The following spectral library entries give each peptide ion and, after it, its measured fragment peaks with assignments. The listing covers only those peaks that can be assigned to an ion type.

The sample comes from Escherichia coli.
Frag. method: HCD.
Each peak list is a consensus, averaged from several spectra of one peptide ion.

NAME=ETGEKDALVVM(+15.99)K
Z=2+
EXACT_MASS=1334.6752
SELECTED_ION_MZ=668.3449
- 102.055: 11 a1
- 104.053: 12 Imm-M
- 129.102: 100 y1-H2O
- 130.087: 20 y1-NH3
- 147.113: 47 y1
- 203.103: 10 a2
- 230.150: 36 y2-CH4SO
- 284.197: 20 int ALV
- 294.148: 57 y2
- 329.219: 16 y3-CH4SO
- 393.217: 27 y3
- 492.286: 9 y4
- 571.825: 13 y11-CH4SO++
- 603.824: 14 y11++
- 636.346: 81 precursor-CH4SO++
- 659.340: 52 precursor-H2O++
- 727.434: 12 y7-CH4SO
- 791.431: 13 y7
- 826.393: 11 b8-H2O
- 844.406: 18 b8
- 919.523: 10 y8
- 925.464: 17 b9-H2O
- 943.475: 27 b9
- 1042.542: 14 b10
Confidence: 0.99